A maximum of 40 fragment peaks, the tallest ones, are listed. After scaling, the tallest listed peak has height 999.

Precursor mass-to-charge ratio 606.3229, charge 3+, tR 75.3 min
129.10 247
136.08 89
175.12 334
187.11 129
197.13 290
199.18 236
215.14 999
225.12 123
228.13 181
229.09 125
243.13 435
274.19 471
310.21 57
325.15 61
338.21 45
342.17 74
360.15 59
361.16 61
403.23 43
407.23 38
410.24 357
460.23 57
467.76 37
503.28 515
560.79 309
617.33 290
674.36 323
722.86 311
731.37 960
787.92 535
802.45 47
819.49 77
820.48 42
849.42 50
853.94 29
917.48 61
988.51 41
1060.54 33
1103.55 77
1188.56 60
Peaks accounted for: 215.14 [a2] | 731.37 [y12^2] | 787.92 [y13^2] | 503.28 [y8^2] | 274.19 [y2] | 243.13 [b2] | 410.24 [y6^2] | 175.12 [y1] | 674.36 [y11^2] | 722.86 [y12-NH3^2] | 560.79 [y9^2] | 617.33 [y10^2] | 228.13 [internal IN] | 229.09 [internal NN] | 225.12 [b2-H2O] | 1103.55 [y9-NH3] | 342.17 [internal INN] | 917.48 [y7-NH3] | 802.45 [y6-NH3] | 338.21 [b3-H2O] | 403.23 [y3] | 988.51 [y8-NH3] | 467.76 [y7^2]
Best candidate: ELINNLDADFLREVR 0.99
Modified residues: none | Molecular formula: C79H129N23O26 | Calculated mass: 1815.9479 Da | Precursor error: -0.6 ppm | Protein: S1 RNA-binding domain-containing protein 1 (Srbd1, Q497V5) | Precursor neutral mass: 1815.947 Da

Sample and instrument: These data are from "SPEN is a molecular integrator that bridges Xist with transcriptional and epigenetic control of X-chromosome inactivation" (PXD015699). In terms of species, the sample is from Mus musculus. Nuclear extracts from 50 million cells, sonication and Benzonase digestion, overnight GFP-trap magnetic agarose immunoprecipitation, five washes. Conditions of this sample: material: nuclear extract; extract: GFP-trap immunoprecipitate. Proteolytic enzyme: trypsin. Spectra were acquired by HCD fragmentation; the instrument was Q Exactive HF-X.